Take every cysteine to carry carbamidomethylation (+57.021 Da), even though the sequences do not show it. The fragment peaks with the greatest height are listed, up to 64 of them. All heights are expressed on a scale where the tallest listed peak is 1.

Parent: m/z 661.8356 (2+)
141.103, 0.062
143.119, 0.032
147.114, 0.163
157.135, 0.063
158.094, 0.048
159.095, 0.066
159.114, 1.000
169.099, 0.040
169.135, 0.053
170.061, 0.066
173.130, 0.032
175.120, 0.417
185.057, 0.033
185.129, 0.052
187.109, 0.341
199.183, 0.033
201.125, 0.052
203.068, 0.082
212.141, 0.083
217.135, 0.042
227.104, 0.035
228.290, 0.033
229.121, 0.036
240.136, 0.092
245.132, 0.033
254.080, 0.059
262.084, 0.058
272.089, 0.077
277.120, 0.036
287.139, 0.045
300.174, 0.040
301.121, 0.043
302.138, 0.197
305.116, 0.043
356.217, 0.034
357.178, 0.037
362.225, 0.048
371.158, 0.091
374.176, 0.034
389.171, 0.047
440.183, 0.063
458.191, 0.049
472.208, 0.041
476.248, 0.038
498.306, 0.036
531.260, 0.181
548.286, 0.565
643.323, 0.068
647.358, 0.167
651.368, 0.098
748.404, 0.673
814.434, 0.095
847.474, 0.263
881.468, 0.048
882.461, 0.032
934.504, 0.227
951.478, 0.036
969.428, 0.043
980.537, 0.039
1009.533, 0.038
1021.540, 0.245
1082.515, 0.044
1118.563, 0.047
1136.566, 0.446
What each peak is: y(1) 175.120, y(4) 548.286, y(5) 647.358, y(6) 748.404, y(7) 847.474, y(8) 934.504, y(9) 1021.540, y(10) 1136.566, b(2) 187.109, b(3) 302.138, b(4) 389.171, y(1)-NH3 158.094, y(2)-NH3 287.139, y(4)-NH3 531.260, y(10)-H2O 1118.563, b(2)-H2O 169.099, b(4)-H2O 371.158, b(5)-H2O 458.191, a(2) 159.114, int(VT-CO) 173.130, int(DS-H2O) 185.057, int(VT) 201.125, int(DS) 203.068, int(PF-CO) 217.135, int(PF) 245.132, int(FE) 277.120, int(PFE) 374.176
First choice: SVDSSVTVPFER
P(correct): 0.99
Close rivals: nothing close
Mods: none | Calculated monoisotopic mass: 1321.6514 Da | Mass error: +4.0 ppm | Explained intensity: 73% | Cleavages seen: 8 of 11 | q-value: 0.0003 | Protein match: tyrosinase (A0A8R2R5Q3) | Stretches of unproven order: S1-V2, P9-E11

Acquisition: The sample under study is from Bombyx mori. Experimental condition: material: whole animal; time: egg, freshly laid (white); stage: egg. The protease here was trypsin. Fragmentation: HCD; instrument: Orbitrap Exploris 480.